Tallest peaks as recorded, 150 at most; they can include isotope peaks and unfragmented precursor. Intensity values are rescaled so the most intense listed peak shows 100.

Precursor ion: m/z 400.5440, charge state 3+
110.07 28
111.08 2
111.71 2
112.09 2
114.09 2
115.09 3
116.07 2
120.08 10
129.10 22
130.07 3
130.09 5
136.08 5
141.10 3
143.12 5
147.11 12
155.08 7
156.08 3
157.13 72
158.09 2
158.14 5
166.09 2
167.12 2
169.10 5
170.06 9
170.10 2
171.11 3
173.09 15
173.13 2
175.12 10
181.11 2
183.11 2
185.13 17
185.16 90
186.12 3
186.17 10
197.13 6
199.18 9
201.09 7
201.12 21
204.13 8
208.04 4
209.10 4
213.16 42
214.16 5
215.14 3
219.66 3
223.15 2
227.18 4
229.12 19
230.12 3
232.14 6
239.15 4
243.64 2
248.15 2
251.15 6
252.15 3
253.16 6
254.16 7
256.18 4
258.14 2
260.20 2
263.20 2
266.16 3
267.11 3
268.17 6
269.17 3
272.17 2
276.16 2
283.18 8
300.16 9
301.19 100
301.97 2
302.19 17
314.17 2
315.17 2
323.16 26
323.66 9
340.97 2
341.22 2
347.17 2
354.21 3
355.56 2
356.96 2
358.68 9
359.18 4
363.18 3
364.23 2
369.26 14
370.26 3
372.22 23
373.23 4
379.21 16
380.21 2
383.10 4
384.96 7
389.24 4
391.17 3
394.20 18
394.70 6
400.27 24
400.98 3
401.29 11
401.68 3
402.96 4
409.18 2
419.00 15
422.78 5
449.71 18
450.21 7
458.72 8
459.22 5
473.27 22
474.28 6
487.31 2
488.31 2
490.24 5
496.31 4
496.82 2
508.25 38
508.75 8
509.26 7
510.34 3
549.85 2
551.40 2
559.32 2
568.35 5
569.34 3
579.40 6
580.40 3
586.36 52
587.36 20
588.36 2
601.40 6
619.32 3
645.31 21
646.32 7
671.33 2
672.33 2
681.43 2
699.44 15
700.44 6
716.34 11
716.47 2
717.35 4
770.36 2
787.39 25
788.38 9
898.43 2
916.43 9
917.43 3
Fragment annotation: 110.07 imm H, 111.08 imm H iso1, 112.09 imm R-NH3, 120.08 imm F, 157.13 a2, 158.09 y1-NH3, 158.14 a2 iso1, 167.12 b2-H2O, 175.12 y1, 185.13 b2, 232.14 y2, 300.16 VEA internal, 323.16 y5^2, 323.66 y5^2 iso1, 358.68 y6^2, 359.18 y6^2 iso1, 379.21 y3, 380.21 y3 iso1, 394.20 y7^2, 394.70 y7^2 iso1, 409.18 EAAH internal, 449.71 y8-H2O^2, 450.21 y8-H2O^2 iso1, 458.72 y8^2, 459.22 y8^2 iso1, 490.24 y4-H2O, 508.25 y4, 509.26 y4 iso1, 645.31 y5, 646.32 y5 iso1, 716.34 y6, 717.35 y6 iso1, 770.36 y7-NH3, 787.39 y7, 788.38 y7 iso1, 898.43 y8-H2O, 916.43 y8, 917.43 y8 iso1
Call: AIVEAAHEFGR 99%
Mods: none; Chemical formula: C53H82N16O16; Calculated monoisotopic mass: 1198.6095 Da; Mass error: +0.6 ppm; Intensity explained: 33%; Cleavages seen: 9 of 10; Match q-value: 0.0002; Neutral mass: 1198.610 Da

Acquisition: The protease here was trypsin. How were the spectra acquired? On Q Exactive, using HCD.